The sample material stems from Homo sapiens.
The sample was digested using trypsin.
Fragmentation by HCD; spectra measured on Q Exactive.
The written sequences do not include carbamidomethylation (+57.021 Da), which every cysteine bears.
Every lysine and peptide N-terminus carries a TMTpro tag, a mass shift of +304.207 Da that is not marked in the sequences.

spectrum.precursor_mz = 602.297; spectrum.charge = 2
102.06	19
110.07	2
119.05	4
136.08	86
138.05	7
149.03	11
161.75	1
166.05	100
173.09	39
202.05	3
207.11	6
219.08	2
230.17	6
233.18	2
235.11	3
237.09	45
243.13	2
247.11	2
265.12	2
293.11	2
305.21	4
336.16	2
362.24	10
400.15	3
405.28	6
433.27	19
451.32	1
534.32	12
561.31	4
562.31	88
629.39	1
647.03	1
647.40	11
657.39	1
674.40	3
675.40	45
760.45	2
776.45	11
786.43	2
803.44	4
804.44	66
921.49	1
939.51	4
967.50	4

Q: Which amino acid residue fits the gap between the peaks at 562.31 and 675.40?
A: A residue mass of 113.08, that of leucine or isoleucine (L/I), matches the observed gap of 113.09.

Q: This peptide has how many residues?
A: 8 residues.

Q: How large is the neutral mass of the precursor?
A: 1202.579 Da = 2 × (m/z − 1.00728).

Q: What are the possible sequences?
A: GAEIEYAM(ox)
Match probability: 0.99
Other possibilities: none

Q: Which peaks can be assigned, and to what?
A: 102.06: immonium E | 136.08: immonium Y | 166.05: y_1 | 173.09: y_2-CH4SO | 207.11: internal YA-CO | 219.08: y_2-H2O | 235.11: internal YA | 237.09: y_2 | 243.13: internal EI | 265.12: internal EY-CO | 293.11: internal EY | 305.21: tag ion | 336.16: y_3-CH4SO | 362.24: b_1 | 400.15: y_3 | 405.28: a_2 | 433.27: b_2 | 534.32: a_3 | 562.31: b_3 | 647.40: a_4 | 657.39: b_4-H2O | 675.40: b_4 | 776.45: a_5 | 786.43: b_5-H2O | 804.44: b_5 | 939.51: a_6 | 967.50: b_6

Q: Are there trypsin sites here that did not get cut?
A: None were missed.

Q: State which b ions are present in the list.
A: b1, b2, b3, b4, b5 and b6.

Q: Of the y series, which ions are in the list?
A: y1, y2 and y3.